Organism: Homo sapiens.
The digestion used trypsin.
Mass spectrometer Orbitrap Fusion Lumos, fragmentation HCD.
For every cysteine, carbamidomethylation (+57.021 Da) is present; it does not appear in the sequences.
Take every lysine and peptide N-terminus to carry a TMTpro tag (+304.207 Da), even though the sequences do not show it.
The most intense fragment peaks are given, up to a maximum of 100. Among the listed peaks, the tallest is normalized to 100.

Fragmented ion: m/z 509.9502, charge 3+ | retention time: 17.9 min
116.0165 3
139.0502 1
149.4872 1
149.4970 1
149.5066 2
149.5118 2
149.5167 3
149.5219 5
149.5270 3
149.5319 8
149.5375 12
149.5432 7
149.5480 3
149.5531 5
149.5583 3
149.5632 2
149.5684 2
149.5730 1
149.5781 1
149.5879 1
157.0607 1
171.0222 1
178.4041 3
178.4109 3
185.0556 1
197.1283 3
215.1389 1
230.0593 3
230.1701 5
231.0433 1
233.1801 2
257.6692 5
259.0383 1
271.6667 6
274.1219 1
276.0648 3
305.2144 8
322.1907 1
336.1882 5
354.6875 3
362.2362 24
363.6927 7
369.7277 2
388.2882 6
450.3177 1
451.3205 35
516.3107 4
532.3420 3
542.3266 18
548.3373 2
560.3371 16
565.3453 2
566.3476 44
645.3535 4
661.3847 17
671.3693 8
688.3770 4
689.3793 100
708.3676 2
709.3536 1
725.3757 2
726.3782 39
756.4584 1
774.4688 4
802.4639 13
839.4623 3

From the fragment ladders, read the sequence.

Precursor m/z 509.9502 at 3+ works out to 1526.829 Da neutral mass.

y ions, from the C-terminus, starting at water plus a proton (19.018):
y1 451.3205: +432.3027 = K(+304.21)
y2 566.3476: +115.0271 = D
y3 726.3782: +160.0306 = C(+57.02)
y4 839.4623: +113.0841 = L/I
Step from the last y ion to MH+: 688.37 = residues left unassigned

Here is the b series, read from the N-terminus and starting from a proton (1.007):
b1 362.2362: +361.2289 = G with the terminal +304.21
b3 560.3371: +198.1009 = a mass that would fit P + T
b4 689.3793: +129.0422 = E
b5 802.4639: +113.0846 = L/I
Beyond the last b ion, up to the whole peptide (MH+, less water): 707.36 = residues left unassigned

Reading, N- to C-terminus: G<gap 198.1009>ELCDK (unresolved stretches are given as masses). L = Leu or Ile.

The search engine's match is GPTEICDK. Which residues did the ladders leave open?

PT weighs 198.100, for the gap of 198.1009.
Total: 1526.826 Da calculated, 1526.829 Da from the precursor.

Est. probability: 99%
Labelled peaks: {"int. IC": 274.1219, "int. CD": 276.0648, "tag ion": 305.2144, "y3-H2O^2+": 354.6875, "b1": 362.2362, "y3^2+": 363.6927, "y1": 451.3205, "a3": 532.3420, "b3-H2O": 542.3266, "y2-H2O": 548.3373, "b3": 560.3371, "y2": 566.3476, "a4": 661.3847, "b4-H2O": 671.3693, "b4": 689.3793, "y3-H2O": 708.3676, "y3-NH3": 709.3536, "y3": 726.3782, "a5": 774.4688, "b5": 802.4639, "y4": 839.4623}